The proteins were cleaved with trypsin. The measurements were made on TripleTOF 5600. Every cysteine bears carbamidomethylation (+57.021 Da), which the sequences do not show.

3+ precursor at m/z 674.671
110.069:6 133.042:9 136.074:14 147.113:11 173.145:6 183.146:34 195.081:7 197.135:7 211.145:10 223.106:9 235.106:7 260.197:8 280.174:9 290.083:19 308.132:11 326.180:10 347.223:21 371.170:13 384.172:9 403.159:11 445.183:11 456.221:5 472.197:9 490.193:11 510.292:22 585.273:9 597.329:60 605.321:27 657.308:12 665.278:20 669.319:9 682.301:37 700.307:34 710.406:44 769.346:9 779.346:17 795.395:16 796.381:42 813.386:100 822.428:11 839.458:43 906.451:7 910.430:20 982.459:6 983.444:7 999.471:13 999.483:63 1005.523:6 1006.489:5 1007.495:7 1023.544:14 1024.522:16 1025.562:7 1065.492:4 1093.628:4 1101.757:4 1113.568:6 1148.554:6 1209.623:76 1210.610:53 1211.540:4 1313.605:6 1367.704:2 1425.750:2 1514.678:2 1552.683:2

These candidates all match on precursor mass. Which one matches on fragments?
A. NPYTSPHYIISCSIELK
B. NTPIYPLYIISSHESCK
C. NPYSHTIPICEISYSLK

Candidate C.

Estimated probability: 99%
Matched peaks: Imm-H 110.069, Imm-C(cam) 133.042, Imm-Y 136.074, y1 147.113, int(IP) 211.145, y2 260.197, int(CE) 290.083, y3 347.223, int(CEIS) 490.193, y4 510.292, y5 597.329, y10++ 605.321, b6-H2O 682.301, b6 700.307, y6 710.406, b7 813.386, y7-NH3 822.428, y7 839.458, b8 910.430, y8-NH3 982.459, y8 999.483, b9-H2O 1005.523, b9-NH3 1006.489, b9 1023.544, y10 1209.623